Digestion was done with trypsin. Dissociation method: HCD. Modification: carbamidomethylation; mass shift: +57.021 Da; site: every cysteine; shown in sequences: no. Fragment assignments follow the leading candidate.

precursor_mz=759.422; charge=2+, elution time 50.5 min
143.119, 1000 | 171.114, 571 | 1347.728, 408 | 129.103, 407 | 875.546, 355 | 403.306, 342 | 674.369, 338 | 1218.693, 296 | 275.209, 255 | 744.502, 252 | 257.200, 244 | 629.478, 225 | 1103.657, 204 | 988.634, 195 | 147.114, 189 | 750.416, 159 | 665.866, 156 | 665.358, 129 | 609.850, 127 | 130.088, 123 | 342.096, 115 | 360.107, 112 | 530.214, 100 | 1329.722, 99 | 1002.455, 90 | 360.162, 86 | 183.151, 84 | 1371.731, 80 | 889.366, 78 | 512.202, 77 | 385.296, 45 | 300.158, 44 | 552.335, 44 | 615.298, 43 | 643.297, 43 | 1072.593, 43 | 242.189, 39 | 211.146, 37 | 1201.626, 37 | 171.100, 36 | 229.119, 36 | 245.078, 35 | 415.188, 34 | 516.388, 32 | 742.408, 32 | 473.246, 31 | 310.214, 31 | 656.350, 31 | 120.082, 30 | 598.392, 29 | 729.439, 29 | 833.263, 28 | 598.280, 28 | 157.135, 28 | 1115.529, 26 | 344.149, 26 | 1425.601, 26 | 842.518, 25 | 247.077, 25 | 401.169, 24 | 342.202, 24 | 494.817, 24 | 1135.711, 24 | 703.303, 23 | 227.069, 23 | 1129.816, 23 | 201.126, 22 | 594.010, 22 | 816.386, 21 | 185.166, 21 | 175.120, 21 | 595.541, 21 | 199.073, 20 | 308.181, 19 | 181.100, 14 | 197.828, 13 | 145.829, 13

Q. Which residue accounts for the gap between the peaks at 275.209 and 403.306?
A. The two peaks differ by 128.097; this matches lysine (K), residue mass 128.095.

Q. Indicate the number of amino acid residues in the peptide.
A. Its length is 13 residues.

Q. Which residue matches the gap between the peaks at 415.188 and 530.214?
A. The residue matching the gap of 115.026 is aspartate (D), residue mass 115.027.

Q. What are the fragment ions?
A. 147.114 (y1 +K) | 275.209 (y2 +K) | 403.306 (y3 +K) | 516.388 (y4 +I) | 629.478 (y5 +L) | 744.502 (y6 +D) | 875.546 (y7 +M) | 988.634 (y8 +L) | 494.817 (y8++) | 1103.657 (y9 +D) | 552.335 (y9++) | 1218.693 (y10 +D) | 609.850 (y10++) | 1347.728 (y11 +E) | 674.369 (y11++) | 171.114 (b2 +GI) | 300.158 (b3 +E) | 415.188 (b4 +D) | 530.214 (b5 +D) | 643.297 (b6 +L) | 889.366 (b8 +MD) | 1002.455 (b9 +L) | 1115.529 (b10 +I) | 1371.731 (b12 +KK) | 129.103 (y1-H2O) | 130.088 (y1-NH3) | 257.200 (y2-H2O) | 385.296 (y3-H2O) | 1329.722 (y11-H2O) | 665.358 (y11-H2O++) | 512.202 (b5-H2O) | 143.119 (a2) | 750.416 (parent-H2O++) | 201.126 (DL-CO internal) | 227.069 (ED-H2O internal) | 229.119 (DL internal) | 242.189 (IK internal) | 245.078 (ED internal) | 247.077 (MD internal) | 342.096 (EDD-H2O internal) | 344.149 (DDL internal) | 360.107 (EDD internal) | 360.162 (DLM internal) | 473.246 (LMDL internal)

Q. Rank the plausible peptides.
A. GIEDDLMDLIKKK [99%]

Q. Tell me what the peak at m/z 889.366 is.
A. m/z 889.366 represents b8, namely the first 8 residues (GIEDDLMD), charge 1+.